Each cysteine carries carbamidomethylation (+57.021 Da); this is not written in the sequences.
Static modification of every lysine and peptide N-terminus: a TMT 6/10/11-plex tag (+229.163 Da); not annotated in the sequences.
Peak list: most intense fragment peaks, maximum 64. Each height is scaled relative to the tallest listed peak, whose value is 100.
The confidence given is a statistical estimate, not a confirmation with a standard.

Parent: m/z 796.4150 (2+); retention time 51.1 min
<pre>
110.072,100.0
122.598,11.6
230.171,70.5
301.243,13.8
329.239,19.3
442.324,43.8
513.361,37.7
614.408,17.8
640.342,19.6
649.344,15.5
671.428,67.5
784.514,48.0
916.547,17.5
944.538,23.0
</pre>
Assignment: VIATGLCHTDLY (secure)
Chemical formula: C68[13C]4H115N16[15N]O21S | Calculated monoisotopic mass: 1590.8279 Da | Precursor error: -7.8 ppm | Intensity explained: 98% | Protein: Alcohol dehydrogenase 8a (adh8a, Q6P0S5) | Taxon: Danio rerio | Neutral mass: 1590.815 Da | Stretches of unproven order: H8-D10, L11-Y12
Peak annotations: b1 329.239, b2 442.324, b3 513.361, b4 614.408, b5 671.428, b6 784.514, b7 944.538, b10^2+ 649.344, b10-18^2+ 640.342, a1 301.243, a7 916.547, imm(H) 110.072, cleaved tag 230.171

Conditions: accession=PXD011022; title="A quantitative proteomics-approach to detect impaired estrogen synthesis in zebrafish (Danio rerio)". organism=Danio rerio. Recorded for this sample: material: liver; time: 21 days exposure. enzyme=trypsin. Spectrometer: Q Exactive.